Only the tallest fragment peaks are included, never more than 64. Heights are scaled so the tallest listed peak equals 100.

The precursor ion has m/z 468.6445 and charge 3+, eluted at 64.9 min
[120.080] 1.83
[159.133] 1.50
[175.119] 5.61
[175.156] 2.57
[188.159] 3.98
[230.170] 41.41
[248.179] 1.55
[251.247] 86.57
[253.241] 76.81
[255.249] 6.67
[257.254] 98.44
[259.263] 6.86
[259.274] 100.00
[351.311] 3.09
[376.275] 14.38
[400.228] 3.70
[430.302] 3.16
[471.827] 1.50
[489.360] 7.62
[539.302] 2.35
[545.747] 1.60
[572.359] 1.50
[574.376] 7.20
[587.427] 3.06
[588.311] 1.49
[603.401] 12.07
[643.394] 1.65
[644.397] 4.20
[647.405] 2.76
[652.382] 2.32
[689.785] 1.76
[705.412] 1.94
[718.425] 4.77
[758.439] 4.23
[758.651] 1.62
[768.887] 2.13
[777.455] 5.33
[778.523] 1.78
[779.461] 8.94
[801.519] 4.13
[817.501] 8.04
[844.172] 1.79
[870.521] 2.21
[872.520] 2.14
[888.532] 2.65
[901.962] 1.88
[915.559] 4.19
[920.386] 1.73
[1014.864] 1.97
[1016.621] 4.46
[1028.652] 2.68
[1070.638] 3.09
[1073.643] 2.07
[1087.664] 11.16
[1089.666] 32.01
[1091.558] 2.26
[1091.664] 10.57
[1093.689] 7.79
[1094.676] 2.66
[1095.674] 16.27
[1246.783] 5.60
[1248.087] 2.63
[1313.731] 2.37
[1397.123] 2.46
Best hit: (tmt)-K(tmt)VDIGGK(tmt)
Match confidence: 90%
Could also be: none found
PTMs: a TMT 6/10/11-plex tag on the N-terminus, a TMT 6/10/11-plex tag on K1 and a TMT 6/10/11-plex tag on K7 | Mass error: +0.0 ppm | Matched intensity: 13% | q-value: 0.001 | Protein's organism: Mytilus galloprovincialis | Measured neutral mass: 1402.912 Da
Matched peaks:
| m/z | ion |
|---|---|
| 230.170 | whole tag |
| 376.275 | y1 |
| 587.427 | b1 |
| 603.401 | y4 |
| 718.425 | y5 |
| 801.519 | b3 |
| 817.501 | y6 |
| 1028.652 | b6 |

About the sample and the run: Material from Mytilus galloprovincialis was analysed. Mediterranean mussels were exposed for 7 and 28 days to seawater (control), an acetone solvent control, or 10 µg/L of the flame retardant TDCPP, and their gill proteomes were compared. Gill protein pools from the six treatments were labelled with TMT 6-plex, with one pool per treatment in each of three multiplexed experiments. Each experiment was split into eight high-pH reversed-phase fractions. Recorded for this sample: run type: fraction series; material: gills; mixed conditions: control, solvent control (acetone) and TDCPP 10 µg/L at 7 and 28 days; extract: high pH reversed-phase peptide fraction; fraction: fraction 6. Proteins were subjected to digestion with trypsin. Spectrometer: LTQ Orbitrap Elite.